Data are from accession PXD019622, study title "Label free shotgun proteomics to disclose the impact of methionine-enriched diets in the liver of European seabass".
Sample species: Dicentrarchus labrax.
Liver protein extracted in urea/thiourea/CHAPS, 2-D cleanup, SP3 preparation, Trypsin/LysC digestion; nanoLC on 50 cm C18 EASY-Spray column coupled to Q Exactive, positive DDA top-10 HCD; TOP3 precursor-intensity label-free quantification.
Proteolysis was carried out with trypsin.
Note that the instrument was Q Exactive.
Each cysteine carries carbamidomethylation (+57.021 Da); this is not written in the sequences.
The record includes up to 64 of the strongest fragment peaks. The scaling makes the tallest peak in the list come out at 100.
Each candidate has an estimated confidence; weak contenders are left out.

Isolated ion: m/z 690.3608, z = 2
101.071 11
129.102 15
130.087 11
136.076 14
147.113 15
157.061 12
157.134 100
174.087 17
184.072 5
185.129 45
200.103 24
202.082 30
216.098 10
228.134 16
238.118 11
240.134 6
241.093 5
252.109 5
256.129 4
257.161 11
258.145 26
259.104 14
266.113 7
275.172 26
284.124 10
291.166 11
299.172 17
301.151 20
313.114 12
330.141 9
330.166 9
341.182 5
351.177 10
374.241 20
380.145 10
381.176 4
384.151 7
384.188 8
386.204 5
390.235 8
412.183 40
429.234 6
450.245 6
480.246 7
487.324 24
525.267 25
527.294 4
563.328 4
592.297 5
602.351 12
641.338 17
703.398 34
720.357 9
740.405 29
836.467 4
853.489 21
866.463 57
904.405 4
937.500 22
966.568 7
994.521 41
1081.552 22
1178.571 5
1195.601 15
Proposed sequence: ALNSGAYTDLVQK (99%)
Modifications: none
Molecular formula: C60H98N16O21
Intensity explained: 66%
Bonds covered: 11 of 12
Protein match: Palmitoyl-protein thioesterase 1 (ppt1, A0A8P4GG57)
Species: Dicentrarchus labrax
Order not shown by the fragments: A1-L2
Assigned peaks:
| m/z | ion |
|---|---|
| 157.134 | a2 |
| 866.463 | y7 |
| 185.129 | b2 |
| 994.521 | y9 |
| 703.398 | y6 |
| 202.082 | internal NS |
| 258.145 | y2-NH3 |
| 275.172 | y2 |
| 487.324 | y4 |
| 937.500 | y8 |
| 1081.552 | y10 |
| 374.241 | y3 |
| 174.087 | internal NS-CO |
| 299.172 | b3 |
| 228.134 | internal LN |
| 147.113 | y1 |
| 129.102 | y1-H2O |
| 1195.601 | y11 |
| 259.104 | internal NSG |
| 136.076 | imm. Y |
| 602.351 | y5 |
| 130.087 | y1-NH3 |
| 257.161 | y2-H2O |
| 101.071 | imm. Q |
| 216.098 | internal SGA |
| 380.145 | internal YTD |
| 330.166 | internal TDL |
| 330.141 | internal NSGA |
| 429.234 | internal TDLV |
| 386.204 | b4 |
| 241.093 | internal NSG-H2O |
| 1178.571 | y11-NH3 |
| 184.072 | internal NS-H2O |